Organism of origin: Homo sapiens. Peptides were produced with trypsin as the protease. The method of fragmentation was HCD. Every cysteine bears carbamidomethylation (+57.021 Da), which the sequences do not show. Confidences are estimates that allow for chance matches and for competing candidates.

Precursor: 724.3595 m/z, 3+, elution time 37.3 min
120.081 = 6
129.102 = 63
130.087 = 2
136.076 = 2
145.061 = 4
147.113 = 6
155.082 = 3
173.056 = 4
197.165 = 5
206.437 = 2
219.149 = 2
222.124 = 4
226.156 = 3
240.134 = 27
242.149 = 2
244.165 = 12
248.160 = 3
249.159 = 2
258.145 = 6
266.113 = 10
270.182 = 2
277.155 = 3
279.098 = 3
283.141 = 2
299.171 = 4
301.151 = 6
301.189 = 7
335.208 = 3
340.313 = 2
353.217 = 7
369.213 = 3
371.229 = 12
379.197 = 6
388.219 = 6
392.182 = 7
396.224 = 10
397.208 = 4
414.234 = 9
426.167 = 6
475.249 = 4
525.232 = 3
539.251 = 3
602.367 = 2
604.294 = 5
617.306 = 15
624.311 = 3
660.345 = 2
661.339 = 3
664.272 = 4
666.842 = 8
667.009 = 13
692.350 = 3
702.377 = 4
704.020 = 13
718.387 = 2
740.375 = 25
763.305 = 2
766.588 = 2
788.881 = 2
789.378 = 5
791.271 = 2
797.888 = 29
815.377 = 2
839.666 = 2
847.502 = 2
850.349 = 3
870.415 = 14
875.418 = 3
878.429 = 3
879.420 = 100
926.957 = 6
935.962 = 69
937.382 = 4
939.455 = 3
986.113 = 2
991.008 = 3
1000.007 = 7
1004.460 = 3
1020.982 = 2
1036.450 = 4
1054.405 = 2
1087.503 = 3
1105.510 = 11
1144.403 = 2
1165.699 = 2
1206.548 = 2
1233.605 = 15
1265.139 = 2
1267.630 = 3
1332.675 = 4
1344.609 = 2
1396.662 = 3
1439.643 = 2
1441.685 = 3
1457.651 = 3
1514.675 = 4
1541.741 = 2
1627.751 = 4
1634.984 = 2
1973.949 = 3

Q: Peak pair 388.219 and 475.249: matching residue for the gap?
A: Taking the difference yields 87.030, in agreement with serine (S), residue mass 87.032.

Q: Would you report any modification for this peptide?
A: Yes. What should be reported: carbamylation on the N-terminus.

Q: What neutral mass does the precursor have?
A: The neutral mass is 2170.057 Da, from (m/z − 1.00728) × 3.

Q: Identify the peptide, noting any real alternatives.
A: (carb)-EKLYDFVKTERDESSGPK
Estimated probability: 0.99
Not ruled out: none found

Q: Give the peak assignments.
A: Imm-F 120.081, y1-H2O 129.102, y1-NH3 130.087, Imm-Y 136.076, a1 145.061, y1 147.113, internal GP 155.082, b1 173.056, y2-H2O 226.156, y2 244.165, internal LY-CO 249.159, internal LY 277.155, internal YD 279.098, b2-H2O 283.141, b2 301.151, y3 301.189, y4 388.219, internal LYD 392.182, b3-H2O 396.224, b3-NH3 397.208, b3 414.234, internal YDF 426.167, y5 475.249, internal YDFV 525.232, internal LYDF 539.251, y6 604.294, y11(2+) 617.306, y16(3+) 624.311, y12(2+) 666.842, y17(3+) 667.009, y13(2+) 740.375, y14-H2O(2+) 788.881, y14-NH3(2+) 789.378, y14(2+) 797.888, y15-H2O(2+) 870.415, y8 875.418, y15(2+) 879.420, y17-H2O(2+) 991.008, y17(2+) 1000.007, y9 1004.460, y10-H2O 1087.503, y10 1105.510, y11 1233.605, y12 1332.675